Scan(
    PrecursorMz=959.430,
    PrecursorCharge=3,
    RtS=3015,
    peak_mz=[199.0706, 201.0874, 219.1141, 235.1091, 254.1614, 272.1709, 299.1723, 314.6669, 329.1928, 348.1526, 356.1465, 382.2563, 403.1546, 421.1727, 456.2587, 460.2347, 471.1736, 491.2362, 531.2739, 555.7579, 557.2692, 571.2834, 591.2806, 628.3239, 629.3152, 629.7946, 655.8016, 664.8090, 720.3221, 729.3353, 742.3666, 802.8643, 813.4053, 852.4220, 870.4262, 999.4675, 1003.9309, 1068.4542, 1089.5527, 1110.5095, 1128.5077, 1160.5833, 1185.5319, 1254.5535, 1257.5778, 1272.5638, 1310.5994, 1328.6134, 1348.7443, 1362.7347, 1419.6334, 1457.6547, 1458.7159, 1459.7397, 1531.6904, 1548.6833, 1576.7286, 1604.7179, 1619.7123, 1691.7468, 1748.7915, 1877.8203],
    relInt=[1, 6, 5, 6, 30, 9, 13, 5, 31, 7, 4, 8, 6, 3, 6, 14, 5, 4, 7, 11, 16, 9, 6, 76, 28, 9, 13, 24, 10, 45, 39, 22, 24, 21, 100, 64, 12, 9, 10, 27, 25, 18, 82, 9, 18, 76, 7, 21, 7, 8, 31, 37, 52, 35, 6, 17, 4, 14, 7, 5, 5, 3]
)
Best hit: RPKPEEDEEFAEFSGEEGANPAMGPR [very high, 99%]
Modified residues: none
Molecular formula: C122H182N34O45S
Theoretical neutral mass: 2875.2719 Da
Backbone bonds with an ion: 20 of 25
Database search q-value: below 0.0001
Source protein: Lysine-specific demethylase 4C (Kdm4c, Q8VCD7)
Precursor neutral mass: 2875.268 Da
Labelled peaks: 272.1709 (y2), 329.1928 (y3), 460.2347 (y4), 531.2739 (y5), 628.3239 (y6), 314.6669 (y6^2), 742.3666 (y7), 813.4053 (y8), 870.4262 (y9), 999.4675 (y10), 1128.5077 (y11), 1185.5319 (y12), 1272.5638 (y13), 1419.6334 (y14), 1548.6833 (y15), 1619.7123 (y16), 254.1614 (b2), 382.2563 (b3), 852.4220 (b7), 491.2362 (b8^2), 1110.5095 (b9), 555.7579 (b9^2), 1257.5778 (b10), 1328.6134 (b11), 664.8090 (b11^2), 1457.6547 (b12), 729.3353 (b12^2), 1604.7179 (b13), 802.8643 (b13^2), 1691.7468 (b14), 1748.7915 (b15), 1877.8203 (b16), 1003.9309 (b17^2), 1254.5535 (y13-H2O), 1310.5994 (b11-H2O), 655.8016 (b11-H2O^2), 720.3221 (b12-H2O^2), 1576.7286 (a13), 201.0874 (internal AE), 219.1141 (internal FA), 235.1091 (internal FS), 348.1526 (internal EFA), 356.1465 (internal PEE), 421.1727 (internal EFSG), 471.1736 (internal PEED)

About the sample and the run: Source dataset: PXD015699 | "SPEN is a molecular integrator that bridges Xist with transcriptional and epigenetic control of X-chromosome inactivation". The biological source of the sample is Mus musculus. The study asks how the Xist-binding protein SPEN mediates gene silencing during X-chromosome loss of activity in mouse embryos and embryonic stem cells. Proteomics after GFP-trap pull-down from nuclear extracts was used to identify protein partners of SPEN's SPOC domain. Conditions of this sample: material: nuclear extract; extract: GFP-trap immunoprecipitate. Enzymatic digestion was performed using trypsin. Instrument: Q Exactive HF-X, HCD.